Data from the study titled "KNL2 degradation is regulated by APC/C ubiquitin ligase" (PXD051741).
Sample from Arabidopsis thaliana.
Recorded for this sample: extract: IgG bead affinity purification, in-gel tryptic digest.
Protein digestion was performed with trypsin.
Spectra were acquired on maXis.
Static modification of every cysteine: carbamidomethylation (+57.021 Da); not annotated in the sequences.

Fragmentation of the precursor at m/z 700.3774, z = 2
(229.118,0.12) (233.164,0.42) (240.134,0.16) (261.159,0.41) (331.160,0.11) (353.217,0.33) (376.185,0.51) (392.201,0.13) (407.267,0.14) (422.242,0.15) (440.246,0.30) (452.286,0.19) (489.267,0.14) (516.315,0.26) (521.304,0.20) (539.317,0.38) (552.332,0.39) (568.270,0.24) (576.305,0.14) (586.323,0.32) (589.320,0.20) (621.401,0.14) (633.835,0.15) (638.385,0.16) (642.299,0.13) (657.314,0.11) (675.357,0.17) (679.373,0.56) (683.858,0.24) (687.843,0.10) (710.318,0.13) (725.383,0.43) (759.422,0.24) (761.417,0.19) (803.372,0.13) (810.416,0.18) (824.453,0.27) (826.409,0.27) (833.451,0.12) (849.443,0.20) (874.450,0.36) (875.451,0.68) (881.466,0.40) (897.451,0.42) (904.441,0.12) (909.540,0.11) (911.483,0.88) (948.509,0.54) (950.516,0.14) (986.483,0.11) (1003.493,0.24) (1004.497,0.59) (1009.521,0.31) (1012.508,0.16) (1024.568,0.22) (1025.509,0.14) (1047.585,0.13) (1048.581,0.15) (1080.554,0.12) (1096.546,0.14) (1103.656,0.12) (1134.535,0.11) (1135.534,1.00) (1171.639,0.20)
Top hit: DIFISVWNLHR, probability 99%
Precursor mass error: -0.4 ppm | Share of listed intensity explained: 20% | Backbone bonds with an ion: 5 of 10 | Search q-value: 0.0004 | Observed mass: 1398.740 Da | Peptide ends: one end was not made by the enzyme | Order not shown by the fragments: D1-I2, W7-R11
Explained peaks: 911.483: y7, 376.185: b3, 725.383: y5, 586.323: y9(2+), 824.453: y6, 1024.568: y8, 1171.639: y9, 489.267: b4, 576.305: b5, 229.118: b2